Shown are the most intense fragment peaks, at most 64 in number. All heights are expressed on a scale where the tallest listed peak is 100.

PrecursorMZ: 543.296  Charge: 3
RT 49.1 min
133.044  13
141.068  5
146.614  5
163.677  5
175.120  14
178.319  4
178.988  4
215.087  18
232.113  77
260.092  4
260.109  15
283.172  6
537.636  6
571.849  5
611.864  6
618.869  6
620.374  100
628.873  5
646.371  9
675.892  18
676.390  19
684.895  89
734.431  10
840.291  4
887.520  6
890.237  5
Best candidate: C[Carbamidomethyl]VEPVRLQAWLTR 99%
Modified residues: carbamidomethylation on C1; Elemental formula: C72H118N22O19S; Calculated monoisotopic mass: 1626.8664 Da; Intensity explained: 83%; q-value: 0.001; Neutral mass: 1626.866 Da
Marked peaks: y10++ at 620.374, y11++ at 684.895, a2+ at 232.113, y11-NH3++ at 676.390, y11-H2O++ at 675.892, b2+ at 260.109, y1+ at 175.120, a1+ at 133.044, y12++ at 734.431, y5+ at 646.371, y10-NH3++ at 611.864, y7+ at 887.520, y9++ at 571.849

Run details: Protease for the digest: trypsin. Setup: Orbitrap Exploris 480, HCD.